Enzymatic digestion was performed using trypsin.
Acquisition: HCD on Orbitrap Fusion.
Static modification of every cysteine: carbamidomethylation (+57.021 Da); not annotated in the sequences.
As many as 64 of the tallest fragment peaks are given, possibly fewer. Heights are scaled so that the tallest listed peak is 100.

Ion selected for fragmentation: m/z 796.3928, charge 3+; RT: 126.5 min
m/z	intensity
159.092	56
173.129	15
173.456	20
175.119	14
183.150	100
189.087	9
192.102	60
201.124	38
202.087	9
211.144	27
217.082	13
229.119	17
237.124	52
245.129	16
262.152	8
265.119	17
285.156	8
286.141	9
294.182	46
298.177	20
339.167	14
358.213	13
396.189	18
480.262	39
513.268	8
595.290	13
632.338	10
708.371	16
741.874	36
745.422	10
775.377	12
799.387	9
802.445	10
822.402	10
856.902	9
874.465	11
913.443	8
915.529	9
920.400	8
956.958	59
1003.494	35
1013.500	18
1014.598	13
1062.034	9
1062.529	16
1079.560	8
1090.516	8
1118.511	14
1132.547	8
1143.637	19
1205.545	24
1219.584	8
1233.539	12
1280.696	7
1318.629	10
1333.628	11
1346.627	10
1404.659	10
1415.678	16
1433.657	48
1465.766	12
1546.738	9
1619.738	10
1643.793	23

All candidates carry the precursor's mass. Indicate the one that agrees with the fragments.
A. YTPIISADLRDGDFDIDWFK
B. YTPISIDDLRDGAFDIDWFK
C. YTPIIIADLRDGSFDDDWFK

Best fit: B
Count of matched b and y ions: 9 for A, 12 for B and 8 for C.

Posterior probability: 99%
Ions assigned:
159.092 → immonium W
237.124 → a2+
265.119 → b2+
294.182 → y2+
298.177 → int(PIS)
480.262 → y3+
595.290 → y4+
708.371 → y5+
741.874 → y12++
799.387 → y13++
856.902 → y14++
913.443 → y15++
956.958 → y16++
1013.500 → y17++
1062.034 → y18++
1062.529 → y18++ iso1